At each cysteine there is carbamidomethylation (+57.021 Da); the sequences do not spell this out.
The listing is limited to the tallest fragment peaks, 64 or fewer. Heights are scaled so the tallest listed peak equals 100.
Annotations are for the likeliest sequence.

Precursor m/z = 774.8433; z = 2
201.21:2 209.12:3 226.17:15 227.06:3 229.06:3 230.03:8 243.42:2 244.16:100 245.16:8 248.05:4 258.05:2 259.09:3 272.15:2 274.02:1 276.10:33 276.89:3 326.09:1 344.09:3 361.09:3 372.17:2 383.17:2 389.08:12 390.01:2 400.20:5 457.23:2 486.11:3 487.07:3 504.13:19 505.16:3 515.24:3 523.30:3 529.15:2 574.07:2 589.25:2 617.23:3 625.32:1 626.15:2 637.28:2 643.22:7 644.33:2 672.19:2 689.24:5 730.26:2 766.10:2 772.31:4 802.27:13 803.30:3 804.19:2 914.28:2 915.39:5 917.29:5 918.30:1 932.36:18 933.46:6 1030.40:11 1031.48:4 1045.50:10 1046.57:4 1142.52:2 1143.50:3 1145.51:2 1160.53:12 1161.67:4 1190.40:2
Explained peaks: 244.16 -> y2 +PK; 515.24 -> y4 +RD; 643.22 -> y5 +Q; 772.31 -> y6 +E; 932.36 -> y7 +C; 1045.50 -> y8 +I; 523.30 -> y8 2+; 1160.53 -> y9 +D; 637.28 -> y10 2+ +L; 276.10 -> b2 +CD; 389.08 -> b3 +L; 504.13 -> b4 +D; 617.23 -> b5 +I; 1190.40 -> b9; 226.17 -> y2-H2O; 915.39 -> y7-NH3; 1142.52 -> y9-H2O; 1143.50 -> y9-NH3; 258.05 -> b2-H2O; 486.11 -> b4-H2O; 248.05 -> a2; 361.09 -> a3; 589.25 -> a5; 390.01 -> b3 isotope; 505.16 -> b4 isotope; 644.33 -> y5 isotope; 933.46 -> y7 isotope; 1046.57 -> y8 isotope; 1161.67 -> y9 isotope
ID: CDLDICEQRDPK
Reliability: 99%
Not ruled out: n/a
Mods: only the fixed ones; Calculated monoisotopic mass: 1547.6708 Da; Share of listed intensity explained: 71%; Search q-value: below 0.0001; Source protein: Probable adenylyl-sulfate kinase (cysC, O34577); Protein's organism: Bacillus subtilis; Neutral mass: 1547.672 Da; Order not fixed by the main ion series: C1-D2, P11-K12

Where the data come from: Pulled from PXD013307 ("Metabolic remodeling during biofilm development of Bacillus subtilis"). In terms of species, the sample is from Bacillus subtilis subsp. subtilis NCIB 3610 = ATCC 6051 = DSM 10. Recorded for this sample: strain: NCIB 3610; material: pellicle biofilm cells; time: 28 h. The protease used was trypsin. Fragmentation was done with HCD. Expect fragment mass errors of up to 0.5 m/z.